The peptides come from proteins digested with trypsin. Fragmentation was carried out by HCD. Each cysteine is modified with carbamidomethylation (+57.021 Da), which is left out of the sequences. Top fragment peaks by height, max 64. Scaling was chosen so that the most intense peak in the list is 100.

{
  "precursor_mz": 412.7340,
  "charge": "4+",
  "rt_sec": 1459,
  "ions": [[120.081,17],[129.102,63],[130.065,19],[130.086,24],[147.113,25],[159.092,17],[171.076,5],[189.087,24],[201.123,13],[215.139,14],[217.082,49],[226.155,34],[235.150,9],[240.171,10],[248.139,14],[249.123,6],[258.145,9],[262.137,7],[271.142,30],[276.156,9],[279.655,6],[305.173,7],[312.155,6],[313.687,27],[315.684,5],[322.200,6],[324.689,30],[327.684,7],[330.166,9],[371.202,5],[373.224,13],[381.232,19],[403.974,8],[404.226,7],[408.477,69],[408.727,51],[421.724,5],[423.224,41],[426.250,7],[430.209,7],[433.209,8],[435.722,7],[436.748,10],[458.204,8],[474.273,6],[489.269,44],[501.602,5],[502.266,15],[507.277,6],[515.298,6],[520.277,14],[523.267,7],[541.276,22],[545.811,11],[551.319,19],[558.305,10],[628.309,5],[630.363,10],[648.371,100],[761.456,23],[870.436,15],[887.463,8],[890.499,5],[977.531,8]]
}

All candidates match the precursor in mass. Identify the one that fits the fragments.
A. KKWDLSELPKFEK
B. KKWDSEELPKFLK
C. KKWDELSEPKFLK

Choose A, KKWDLSELPKFEK.

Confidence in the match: 0.99
What each peak is: imm(F) 120.08, b2 2+ 129.10, y1-NH3 130.09, y1 147.11, imm(W) 159.09, SE-CO internal 189.09, LS internal 201.12, SE internal 217.08, PK internal 226.16, b2-NH3 240.17, y2-H2O 258.15, b4-NH3 2+ 271.14, y2 276.16, b4 2+ 279.66, LSE-H2O internal 312.16, y5-H2O 2+ 315.68, y5 2+ 324.69, b5-NH3 2+ 327.68, LSE internal 330.17, b6-NH3 2+ 371.20, PKF internal 373.22, y6 2+ 381.23, precursor-NH3 4+ 408.48, precursor-NH3 4+ iso1 408.73, y3 423.22, b3-NH3 426.25, KWD internal 430.21, b7-NH3 2+ 435.72, y7-H2O 2+ 436.75, y8 2+ 489.27, PKFE internal 502.27, y12 3+ 507.28, b4-NH3 541.28, y9 2+ 545.81, y4 551.32, b4 558.31, y5-H2O 630.36, y5 648.37, y6 761.46, b7-NH3 870.44, b7 887.46, y7 890.50, y8 977.53